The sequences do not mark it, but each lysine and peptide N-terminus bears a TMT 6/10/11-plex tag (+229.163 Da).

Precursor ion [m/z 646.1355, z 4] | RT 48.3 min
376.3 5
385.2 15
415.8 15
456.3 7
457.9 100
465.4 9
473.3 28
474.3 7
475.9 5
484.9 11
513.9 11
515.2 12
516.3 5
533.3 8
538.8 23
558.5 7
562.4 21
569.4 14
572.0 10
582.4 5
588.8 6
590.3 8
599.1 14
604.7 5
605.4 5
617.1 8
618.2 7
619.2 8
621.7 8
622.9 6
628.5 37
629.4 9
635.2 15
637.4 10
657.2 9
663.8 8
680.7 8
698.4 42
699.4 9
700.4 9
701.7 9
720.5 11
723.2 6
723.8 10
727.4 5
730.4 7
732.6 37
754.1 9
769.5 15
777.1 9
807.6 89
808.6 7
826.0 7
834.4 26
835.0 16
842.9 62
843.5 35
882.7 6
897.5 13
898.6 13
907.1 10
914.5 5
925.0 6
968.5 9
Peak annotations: 914.5 [y6]; 457.9 [y6(2+)]; 572.0 [y8(2+) +LD]; 628.5 [y9(2+) +L]; 730.4 [y11(2+) +GF]; 807.6 [y13(2+) +AT(-h2o)]; 538.8 [y13(3+)]; 842.9 [y14(2+) +A]; 907.1 [y15(2+) +Q]; 456.3 [b2 +LL]; 569.4 [b3 +L]; 698.4 [b4 +E]; 769.5 [b5 +A]; 897.5 [b6 +Q]; 968.5 [b7 +A]; 590.3 [b10(2+) +AT(-h2o)G]; 663.8 [b11(2+) +F]; 720.5 [b12(2+) +L]; 777.1 [b13(2+) +L]; 700.4 [y4-18]; 515.2 [y12(3+) or y7(2+)]; 699.4 [b4 isotope]
Peptide call: LLLEAQAAT(-h2o)GFLLDPVKGER (confidence 0.85); else something unlisted (confidence 0.15)
Theoretical neutral mass: 2580.5045 Da
Precursor error: +3.2 ppm
Backbone bonds with an ion: 12 of 19
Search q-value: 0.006
Protein match: Plectin (PLEC, Q15149)
Organism: Homo sapiens
Measured neutral mass: 2580.513 Da
Residues the ladder does not order: L1-L2, A8-T9, P15-R20

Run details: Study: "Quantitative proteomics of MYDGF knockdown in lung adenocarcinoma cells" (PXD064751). Sample: Homo sapiens. Protease for the digest: trypsin. Instrument = Orbitrap Fusion Lumos; fragmentation = CID. The fragment scans are low resolution (about ±0.5 m/z).